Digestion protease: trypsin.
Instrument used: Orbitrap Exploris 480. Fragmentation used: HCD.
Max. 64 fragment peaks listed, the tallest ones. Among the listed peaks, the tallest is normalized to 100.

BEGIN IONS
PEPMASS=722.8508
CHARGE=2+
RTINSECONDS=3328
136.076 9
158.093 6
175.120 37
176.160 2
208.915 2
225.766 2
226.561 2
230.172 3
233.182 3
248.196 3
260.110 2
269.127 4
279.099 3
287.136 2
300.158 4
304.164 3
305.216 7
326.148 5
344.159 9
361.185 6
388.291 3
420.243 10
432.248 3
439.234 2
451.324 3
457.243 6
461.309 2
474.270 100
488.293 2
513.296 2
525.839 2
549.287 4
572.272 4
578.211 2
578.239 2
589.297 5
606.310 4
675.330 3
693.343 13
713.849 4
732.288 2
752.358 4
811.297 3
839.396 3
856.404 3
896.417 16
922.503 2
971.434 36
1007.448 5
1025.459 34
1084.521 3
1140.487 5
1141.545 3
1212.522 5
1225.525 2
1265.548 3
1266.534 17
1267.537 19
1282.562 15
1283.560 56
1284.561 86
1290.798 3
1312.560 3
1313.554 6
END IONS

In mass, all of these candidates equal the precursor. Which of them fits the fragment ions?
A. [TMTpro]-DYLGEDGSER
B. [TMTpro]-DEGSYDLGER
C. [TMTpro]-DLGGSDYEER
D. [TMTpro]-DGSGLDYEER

[TMTpro]-DEGSYDLGER, candidate B. The matched b and y ions number 5 for A, 17 for B, 5 for C and 5 for D.

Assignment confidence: near certain, 99%
What each peak is: 175.120 [y1+]; 304.164 [y2+]; 361.185 [y3+]; 474.270 [y4+]; 589.297 [y5+]; 752.358 [y6+]; 839.396 [y7+]; 896.417 [y8+]; 1025.459 [y9+]; 420.243 [b1+]; 549.287 [b2+]; 606.310 [b3+]; 693.343 [b4+]; 856.404 [b5+]; 971.434 [b6+]; 1084.521 [b7+]; 1141.545 [b8+]; 158.093 [y1-NH3+]; 287.136 [y2-NH3+]; 344.159 [y3-NH3+]; 457.243 [y4-NH3+]; 572.272 [y5-NH3+]; 1007.448 [y9-H2O+]; 675.330 [b4-H2O+]; 713.849 [p-H2O++]; 279.099 [internal YD]; 300.158 [internal LGE]; 136.076 [imm(Y)]; 305.216 [intact tag]